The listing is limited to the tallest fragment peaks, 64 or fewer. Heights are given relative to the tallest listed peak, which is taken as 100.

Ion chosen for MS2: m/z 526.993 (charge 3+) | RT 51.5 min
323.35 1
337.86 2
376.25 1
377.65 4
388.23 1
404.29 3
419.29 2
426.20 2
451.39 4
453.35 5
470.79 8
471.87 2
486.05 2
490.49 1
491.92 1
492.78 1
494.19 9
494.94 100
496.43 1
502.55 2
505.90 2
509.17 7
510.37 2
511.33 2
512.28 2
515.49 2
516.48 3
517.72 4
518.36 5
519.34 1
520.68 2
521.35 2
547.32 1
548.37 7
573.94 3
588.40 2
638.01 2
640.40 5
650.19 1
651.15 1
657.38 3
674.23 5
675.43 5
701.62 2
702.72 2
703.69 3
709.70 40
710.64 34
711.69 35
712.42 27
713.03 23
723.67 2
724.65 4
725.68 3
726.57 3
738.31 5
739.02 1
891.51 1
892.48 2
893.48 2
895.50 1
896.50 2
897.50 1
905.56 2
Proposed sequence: (tmtpro)-VNRPPYPK(tmtpro) - 98%
Calculated monoisotopic mass: 1577.9539 Da
Share of listed intensity explained: 17%
Cleavages seen: 6 of 7
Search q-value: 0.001
Observed mass: 1577.957 Da
Peak identities:
711.69 y3
548.37 y2
518.36 b2
453.35 y5^2
451.39 y1
404.29 b1
516.48 b6^2
657.38 b3-17
337.86 b3^2
905.56 y5
519.34 b2+i

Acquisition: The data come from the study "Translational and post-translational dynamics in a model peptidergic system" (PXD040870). Taxon: Rattus norvegicus. The peptides result from digestion with trypsin. For these measurements the instrument was Orbitrap Fusion Lumos and fragmentation was done by CID. MS2 resolution: low (0.5 m/z tolerance).